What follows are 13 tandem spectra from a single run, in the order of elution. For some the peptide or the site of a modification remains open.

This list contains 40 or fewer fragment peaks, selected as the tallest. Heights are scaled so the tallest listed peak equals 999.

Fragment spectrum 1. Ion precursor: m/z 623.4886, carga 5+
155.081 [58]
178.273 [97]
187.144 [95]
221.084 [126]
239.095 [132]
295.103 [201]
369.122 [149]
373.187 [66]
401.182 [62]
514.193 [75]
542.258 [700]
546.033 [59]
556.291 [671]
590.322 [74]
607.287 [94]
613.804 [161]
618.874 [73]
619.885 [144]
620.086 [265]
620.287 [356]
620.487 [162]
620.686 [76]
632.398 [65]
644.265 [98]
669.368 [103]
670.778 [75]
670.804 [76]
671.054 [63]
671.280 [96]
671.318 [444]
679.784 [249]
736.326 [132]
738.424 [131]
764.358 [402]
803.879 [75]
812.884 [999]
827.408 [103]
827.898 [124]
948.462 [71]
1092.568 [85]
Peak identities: 556.29 [y8(2+)] | 613.80 [y9(2+) +D] | 671.32 [y10(2+) +D] | 764.36 [y11(2+) +W] | 812.88 [y12(2+) +P] | 542.26 [y12(3+)] | 948.46 [y15(2+) +SAL] | 803.88 [y12-H2O(2+)] | 401.18 [b4-NH3] | 644.27 [b11-H2O(2+)] | 679.78 [b12-H2O(2+)] | 736.33 [b13-H2O(2+)] | 619.89 [parent-H2O(5+)] | 620.09 [parent-NH3(5+)] | 514.19 [internal PWDD] | 620.29 [parent-NH3(5+) iso1] | 620.49 [parent-NH3(5+) iso2] | 620.69 [parent-NH3(5+) iso3]
Candidates, best first:
1) QAAFQM(+15.99)QMHESALPWDDHRPQVTW(+31.99)R: 0.20
2) QAAFQMQM(+15.99)HESALPWDDHRPQVTW(+31.99)R: 0.15
3) something else: 0.65
The peaks do not settle the modification site.

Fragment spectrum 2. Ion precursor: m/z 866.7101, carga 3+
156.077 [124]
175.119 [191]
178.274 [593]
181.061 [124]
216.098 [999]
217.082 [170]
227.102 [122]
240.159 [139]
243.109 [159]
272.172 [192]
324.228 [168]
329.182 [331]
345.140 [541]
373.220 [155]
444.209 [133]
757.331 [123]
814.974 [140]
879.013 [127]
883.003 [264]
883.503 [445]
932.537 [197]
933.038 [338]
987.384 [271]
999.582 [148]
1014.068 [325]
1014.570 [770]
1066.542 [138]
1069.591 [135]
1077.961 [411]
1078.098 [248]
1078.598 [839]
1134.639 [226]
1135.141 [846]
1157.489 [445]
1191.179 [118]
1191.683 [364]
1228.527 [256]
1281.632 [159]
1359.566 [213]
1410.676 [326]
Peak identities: 156.08 [y1 +H] | 243.11 [y2 +S] | 1077.96 [y18(2+)] | 217.08 [b2 +TD] | 345.14 [b3 +Q] | 444.21 [b4 +V]
Candidates, best first:
1) TDQVPEINDWTHC(+57.02)VETSQSQSH: 0.60
2) something else: 0.40

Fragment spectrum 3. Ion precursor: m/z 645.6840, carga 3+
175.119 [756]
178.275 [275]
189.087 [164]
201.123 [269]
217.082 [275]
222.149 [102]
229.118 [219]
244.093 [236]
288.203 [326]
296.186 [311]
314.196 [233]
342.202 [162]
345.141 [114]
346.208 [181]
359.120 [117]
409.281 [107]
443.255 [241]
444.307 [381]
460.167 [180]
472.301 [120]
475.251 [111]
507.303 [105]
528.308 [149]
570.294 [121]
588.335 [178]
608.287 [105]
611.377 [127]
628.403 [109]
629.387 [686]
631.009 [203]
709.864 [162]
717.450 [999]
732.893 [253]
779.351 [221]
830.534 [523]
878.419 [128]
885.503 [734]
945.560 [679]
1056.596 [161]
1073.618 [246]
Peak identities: 346.21 [y3 +AQK] | 475.25 [y4 +E] | 588.34 [y5 +L] | 885.50 [y8 +PSI] | 443.26 [y8(2+)] | 507.30 [y9(2+) +K] | 229.12 [b2 +LD] | 342.20 [b3 +I] | 608.29 [b5 +IE(+23.96)] | 201.12 [a2]
Candidates, best first:
1) LDIIETNVKPSILEAQK with an aluminium ion in place of three protons (+23.958 Da) (unlocalised): 0.90

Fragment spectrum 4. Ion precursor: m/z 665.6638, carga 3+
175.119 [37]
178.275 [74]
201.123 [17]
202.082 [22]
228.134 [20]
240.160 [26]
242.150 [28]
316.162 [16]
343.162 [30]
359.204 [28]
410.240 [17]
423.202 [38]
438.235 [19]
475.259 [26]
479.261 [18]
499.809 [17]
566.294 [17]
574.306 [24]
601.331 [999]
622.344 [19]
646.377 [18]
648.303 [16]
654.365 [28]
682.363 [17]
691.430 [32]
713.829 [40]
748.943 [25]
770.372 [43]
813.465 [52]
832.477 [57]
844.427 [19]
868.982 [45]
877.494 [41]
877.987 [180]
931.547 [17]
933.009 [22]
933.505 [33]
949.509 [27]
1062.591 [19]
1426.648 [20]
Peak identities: 1426.65 [y12] | 713.83 [y12(2+)] | 770.37 [y13(2+) +I] | 228.13 [b2 +LN] | 343.16 [b3 +N(+0.98)] | 438.24 [b4-H2O]
Candidates, best first:
1) LNN(+0.98)LIC(+57.02)DESDVKDLAFK: 0.70
2) something else: 0.30

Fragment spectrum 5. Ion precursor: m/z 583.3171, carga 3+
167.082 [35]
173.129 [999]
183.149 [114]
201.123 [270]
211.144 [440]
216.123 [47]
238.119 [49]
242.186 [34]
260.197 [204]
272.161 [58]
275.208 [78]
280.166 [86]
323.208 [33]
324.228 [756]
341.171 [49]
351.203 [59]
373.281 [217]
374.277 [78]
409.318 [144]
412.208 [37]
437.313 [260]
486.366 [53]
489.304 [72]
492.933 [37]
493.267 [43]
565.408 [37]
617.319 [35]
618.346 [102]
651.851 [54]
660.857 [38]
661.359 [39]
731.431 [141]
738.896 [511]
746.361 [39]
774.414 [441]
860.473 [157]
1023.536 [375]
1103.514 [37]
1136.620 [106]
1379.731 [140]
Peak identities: 260.20 [y2 +IK] | 373.28 [y3 +I] | 486.37 [y4 +L] | 1103.51 [b10] | 242.19 [y2-H2O]
Candidates, best first:
1) QAQIEVVPS(+79.97)ASALIIK with an M+1 precursor: 0.35
2) QAQIEVVPSAS(+79.97)ALIIK with an M+1 precursor: 0.10
3) something else: 0.55
The peaks do not settle the modification site.

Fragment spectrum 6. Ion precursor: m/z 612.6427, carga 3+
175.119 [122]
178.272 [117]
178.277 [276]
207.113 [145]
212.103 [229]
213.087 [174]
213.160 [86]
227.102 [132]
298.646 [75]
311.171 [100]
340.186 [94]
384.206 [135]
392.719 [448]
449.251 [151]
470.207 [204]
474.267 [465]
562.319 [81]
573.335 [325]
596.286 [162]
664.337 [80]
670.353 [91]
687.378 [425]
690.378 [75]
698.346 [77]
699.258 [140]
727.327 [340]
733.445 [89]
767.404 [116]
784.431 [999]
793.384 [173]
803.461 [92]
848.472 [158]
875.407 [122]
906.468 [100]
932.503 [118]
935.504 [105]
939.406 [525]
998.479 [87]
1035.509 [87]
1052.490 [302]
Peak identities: 175.12 [y1 +R] | 474.27 [y4 +GLE] | 573.34 [y5 +V] | 687.38 [y6 +N] | 784.43 [y7 +P] | 392.72 [y7(2+)] | 449.25 [b4] | 596.29 [b5 +M(+15.99)] | 298.65 [b5(2+)] | 727.33 [b6 +M] | 939.41 [b8 +PD] | 470.21 [b8(2+)] | 1052.49 [b9 +L] | 670.35 [y6-NH3] | 767.40 [y7-NH3] | 384.21 [y7-NH3(2+)] | 875.41 [b8-CH4SO] | 213.16 [a2] | 212.10 [internal PN] | 213.09 [internal PD] | 311.17 [internal PNV]
Candidates, best first:
1) (+42.01)-VVAHM(+15.99)MPDLPNVGLER: 0.80
2) something else: 0.20

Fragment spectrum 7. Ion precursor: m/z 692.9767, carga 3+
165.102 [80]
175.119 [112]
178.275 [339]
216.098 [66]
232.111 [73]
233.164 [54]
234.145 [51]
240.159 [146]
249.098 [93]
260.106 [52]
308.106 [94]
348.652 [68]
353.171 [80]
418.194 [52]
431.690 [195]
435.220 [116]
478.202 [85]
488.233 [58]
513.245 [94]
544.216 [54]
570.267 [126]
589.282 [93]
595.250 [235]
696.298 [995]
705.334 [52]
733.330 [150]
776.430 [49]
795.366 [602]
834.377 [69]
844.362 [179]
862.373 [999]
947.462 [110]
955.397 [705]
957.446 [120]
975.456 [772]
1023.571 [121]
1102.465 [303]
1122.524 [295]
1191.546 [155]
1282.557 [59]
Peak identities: 234.15 [y2 +SK] | 435.22 [y4 +NS] | 595.25 [y5 +C(+57.02)] | 696.30 [y6 +T] | 348.65 [y6(2+)] | 795.37 [y7 +V] | 955.40 [y8 +C(+57.02)] | 478.20 [y8(2+)] | 1102.47 [y9 +F] | 513.25 [b4] | 570.27 [b5 +G] | 733.33 [b6 +Y] | 862.37 [b7 +E] | 431.69 [b7(2+)] | 975.46 [b8 +I] | 488.23 [b8(2+)] | 1122.52 [b9 +F] | 1282.56 [b10 +C(+57.02)] | 418.19 [y4-NH3] | 844.36 [b7-H2O] | 957.45 [b8-H2O] | 705.33 [a6] | 834.38 [a7] | 947.46 [a8] | 232.11 [internal C(+57.02)V-CO] | 260.11 [internal C(+57.02)V] | 308.11 [internal FC(+57.02)]
Candidates, best first:
1) (+42.01)-LYGHGYEIFC(+57.02)VTC(+57.02)NSSK: 0.75
2) something else: 0.25

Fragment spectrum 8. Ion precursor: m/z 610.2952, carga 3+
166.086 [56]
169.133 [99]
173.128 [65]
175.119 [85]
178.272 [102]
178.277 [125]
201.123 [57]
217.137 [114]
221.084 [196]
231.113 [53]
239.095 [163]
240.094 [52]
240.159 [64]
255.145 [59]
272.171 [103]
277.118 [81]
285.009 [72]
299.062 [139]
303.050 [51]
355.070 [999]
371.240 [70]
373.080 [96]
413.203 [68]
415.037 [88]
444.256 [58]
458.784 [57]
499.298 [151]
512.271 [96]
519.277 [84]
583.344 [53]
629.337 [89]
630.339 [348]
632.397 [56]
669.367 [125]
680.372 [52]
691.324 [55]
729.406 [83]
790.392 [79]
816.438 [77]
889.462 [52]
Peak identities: 175.12 [y1 +R] | 272.17 [y2 +P] | 371.24 [y3 +V] | 499.30 [y4 +Q] | 630.34 [y5 +M] | 729.41 [y6 +V] | 816.44 [y7 +S] | 255.15 [y2-NH3] | 217.14 [a2]
Candidates, best first:
1) LMTQFN(+0.98)YNSVMQVPR: 0.50
2) LMTQFNYN(+0.98)SVMQVPR: 0.30
3) LMTQ(+0.98)FNYNSVMQVPR: 0.10

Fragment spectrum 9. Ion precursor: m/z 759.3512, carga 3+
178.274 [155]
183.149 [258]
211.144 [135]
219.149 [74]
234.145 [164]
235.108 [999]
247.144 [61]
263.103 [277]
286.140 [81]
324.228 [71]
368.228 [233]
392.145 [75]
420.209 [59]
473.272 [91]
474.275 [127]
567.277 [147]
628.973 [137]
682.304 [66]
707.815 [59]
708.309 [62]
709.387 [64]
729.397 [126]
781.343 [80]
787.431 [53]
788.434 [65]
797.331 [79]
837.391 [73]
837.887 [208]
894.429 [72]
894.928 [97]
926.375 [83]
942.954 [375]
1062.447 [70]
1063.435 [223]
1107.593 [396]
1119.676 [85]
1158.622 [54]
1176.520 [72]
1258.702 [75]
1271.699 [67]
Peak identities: 234.15 [y2 +SK] | 420.21 [y4 +GE] | 567.28 [y5 +F] | 682.30 [y6 +D] | 797.33 [y7 +D] | 926.38 [y8 +Q(+0.98)] | 1063.44 [y9 +H] | 1176.52 [y10 +I] | 781.34 [y13(2+) +EQQ] | 837.89 [y14(2+) +L] | 894.43 [y15(2+) +I] | 942.95 [y16(2+) +P] | 628.97 [y16(3+)] | 263.10 [b2 +DF] | 392.15 [b3 +E] | 707.82 [y12-H2O(2+)] | 708.31 [y12-NH3(2+)] | 235.11 [a2] | 183.15 [internal PI-CO] | 211.14 [internal PI] | 324.23 [internal PIL] | 709.39 [internal PILEQQ] | 894.93 [y15(2+) iso1]
Candidates, best first:
1) DFEPILEQQIHQ(+0.98)DDFGESK: 0.98

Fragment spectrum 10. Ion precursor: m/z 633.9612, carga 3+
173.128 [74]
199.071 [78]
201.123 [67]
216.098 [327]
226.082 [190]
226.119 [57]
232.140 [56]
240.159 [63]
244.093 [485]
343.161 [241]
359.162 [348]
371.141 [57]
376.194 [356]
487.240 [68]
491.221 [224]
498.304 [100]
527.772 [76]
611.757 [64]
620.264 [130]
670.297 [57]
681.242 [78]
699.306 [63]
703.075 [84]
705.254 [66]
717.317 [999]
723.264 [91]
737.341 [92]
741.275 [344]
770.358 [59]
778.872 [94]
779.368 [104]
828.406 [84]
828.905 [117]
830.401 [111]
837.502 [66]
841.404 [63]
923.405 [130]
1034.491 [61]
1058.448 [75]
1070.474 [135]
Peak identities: no assignments
Candidates, best first: unknown

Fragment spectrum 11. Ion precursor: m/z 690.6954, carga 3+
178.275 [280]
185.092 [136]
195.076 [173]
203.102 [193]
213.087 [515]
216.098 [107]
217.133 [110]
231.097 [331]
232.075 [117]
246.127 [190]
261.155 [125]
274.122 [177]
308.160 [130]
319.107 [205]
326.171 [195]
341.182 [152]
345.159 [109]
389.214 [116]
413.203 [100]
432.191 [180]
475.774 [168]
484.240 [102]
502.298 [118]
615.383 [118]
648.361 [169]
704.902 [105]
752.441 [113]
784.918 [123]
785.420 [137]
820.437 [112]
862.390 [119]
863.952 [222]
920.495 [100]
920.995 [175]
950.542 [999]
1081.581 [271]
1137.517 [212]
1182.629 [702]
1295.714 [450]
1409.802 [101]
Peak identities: 261.16 [y2 +NK] | 389.21 [y3 +Q] | 502.30 [y4 +I] | 615.38 [y5 +L] | 752.44 [y6 +H] | 950.54 [y8 +PT] | 475.77 [y8(2+)] | 1081.58 [y9 +M] | 1182.63 [y10 +T] | 1295.71 [y11 +I] | 648.36 [y11(2+)] | 704.90 [y12(2+) +I] | 784.92 [y13(2+) +C(+57.02)] | 820.44 [y14(2+) +A] | 863.95 [y15(2+) +S] | 920.50 [y16(2+) +L] | 231.10 [b2 +(+42.01)-TS] | 213.09 [b2-H2O] | 326.17 [b3-H2O] | 413.20 [b4-H2O] | 484.24 [b5-H2O] | 203.10 [a2] | 232.08 [internal AC(+57.02)] | 246.13 [internal C(+57.02)I-CO] | 274.12 [internal C(+57.02)I] | 319.11 [internal SAC(+57.02)] | 345.16 [internal AC(+57.02)I] | 432.19 [internal LSAC(+57.02)] | 785.42 [y13(2+) iso1] | 921.00 [y16(2+) iso1]
Candidates, best first:
1) (+42.01)-TSLSAC(+57.02)IITMPTHLIQNK: 0.85
2) something else: 0.15

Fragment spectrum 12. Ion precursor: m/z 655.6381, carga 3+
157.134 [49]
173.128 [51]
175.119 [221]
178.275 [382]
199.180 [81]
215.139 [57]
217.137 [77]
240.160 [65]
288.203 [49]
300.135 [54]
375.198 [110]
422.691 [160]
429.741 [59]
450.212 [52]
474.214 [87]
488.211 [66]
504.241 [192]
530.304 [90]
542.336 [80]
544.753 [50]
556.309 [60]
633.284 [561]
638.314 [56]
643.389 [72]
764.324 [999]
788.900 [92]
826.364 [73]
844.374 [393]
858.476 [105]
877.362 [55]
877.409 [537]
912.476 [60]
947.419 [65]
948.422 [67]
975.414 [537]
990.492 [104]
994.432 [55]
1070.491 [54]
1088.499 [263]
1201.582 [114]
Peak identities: 175.12 [y1 +R] | 375.20 [y3 +AE] | 504.24 [y4 +E] | 633.28 [y5 +E] | 764.32 [y6 +M] | 877.41 [y7 +L] | 990.49 [y8 +L] | 844.37 [b7] | 422.69 [b7(2+)] | 975.41 [b8 +M] | 488.21 [b8(2+)] | 1088.50 [b9 +L] | 544.75 [b9(2+)] | 1201.58 [b10 +L] | 300.14 [b2-H2O] | 826.36 [b7-H2O] | 1070.49 [b9-H2O] | 947.42 [a8] | 948.42 [a8 iso1]
Candidates, best first:
1) (+42.01)-FQHQGFGMLLMEEAER: 0.50
2) something else: 0.50

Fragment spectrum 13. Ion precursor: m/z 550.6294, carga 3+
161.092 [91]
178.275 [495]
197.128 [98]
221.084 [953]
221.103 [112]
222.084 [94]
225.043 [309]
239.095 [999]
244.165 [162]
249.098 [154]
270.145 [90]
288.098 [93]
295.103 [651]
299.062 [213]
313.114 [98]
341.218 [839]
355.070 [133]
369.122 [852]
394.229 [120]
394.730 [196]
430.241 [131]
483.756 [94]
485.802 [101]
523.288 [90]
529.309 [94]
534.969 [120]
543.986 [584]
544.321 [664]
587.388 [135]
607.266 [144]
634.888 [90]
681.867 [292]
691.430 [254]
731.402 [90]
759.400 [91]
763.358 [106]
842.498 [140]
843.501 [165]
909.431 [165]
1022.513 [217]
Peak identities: 244.17 [y2 +PK] | 341.22 [y3 +P] | 843.50 [y7] | 681.87 [y12(2+)] | 731.40 [y13(2+) +V] | 270.15 [b3-H2O] | 161.09 [a2]
Candidates, best first:
1) TSVPVLDAELFIPPK + an aluminium ion in place of three protons (+23.958 Da) (site open): 0.40
2) something else: 0.60

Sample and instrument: Protease: trypsin. Tandem mass spectra were obtained on Orbitrap Fusion Lumos.